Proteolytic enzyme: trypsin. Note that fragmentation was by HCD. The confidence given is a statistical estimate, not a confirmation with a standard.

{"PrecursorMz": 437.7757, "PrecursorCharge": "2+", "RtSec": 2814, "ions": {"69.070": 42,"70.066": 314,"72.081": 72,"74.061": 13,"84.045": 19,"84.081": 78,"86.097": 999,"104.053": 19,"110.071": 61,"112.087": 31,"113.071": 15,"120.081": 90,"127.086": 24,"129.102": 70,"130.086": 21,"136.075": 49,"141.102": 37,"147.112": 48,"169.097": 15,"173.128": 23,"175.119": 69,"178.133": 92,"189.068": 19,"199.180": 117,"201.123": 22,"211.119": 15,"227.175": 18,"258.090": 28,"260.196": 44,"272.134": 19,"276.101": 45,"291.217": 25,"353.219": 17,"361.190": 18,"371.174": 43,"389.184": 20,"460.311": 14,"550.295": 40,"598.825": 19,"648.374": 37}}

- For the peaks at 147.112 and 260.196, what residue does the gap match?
  Spacing 113.084 -> leucine or isoleucine (L/I), residue mass 113.084.

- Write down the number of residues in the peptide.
  8 residues.

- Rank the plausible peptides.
  ILGMSLLK
Estimated confidence: good

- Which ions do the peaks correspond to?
  147.112: y1+, 260.196: y2+, 460.311: y4+, 648.374: y6+, 227.175: b2+, 129.102: y1-H2O+, 130.086: y1-NH3+, 199.180: a2+, 173.128: int SL-CO, 189.068: int GM, 201.123: int SL, 258.090: int GMS-H2O, 276.101: int GMS, 389.184: int LGMS, 84.081: imm. K-NH3, 86.097: imm. L/I, 104.053: imm. M

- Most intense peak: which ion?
  Identity of m/z 86.097: imm. L/I - the immonium ion of leucine or isoleucine.

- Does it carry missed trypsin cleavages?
  The peptide contains none.

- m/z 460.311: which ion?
  m/z 460.311 is labelled y4+, which refers to the last 4 residues (SLLK), charge 1+.

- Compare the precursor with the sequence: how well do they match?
  The calculated m/z is 437.7752, so the error is +1.2 ppm.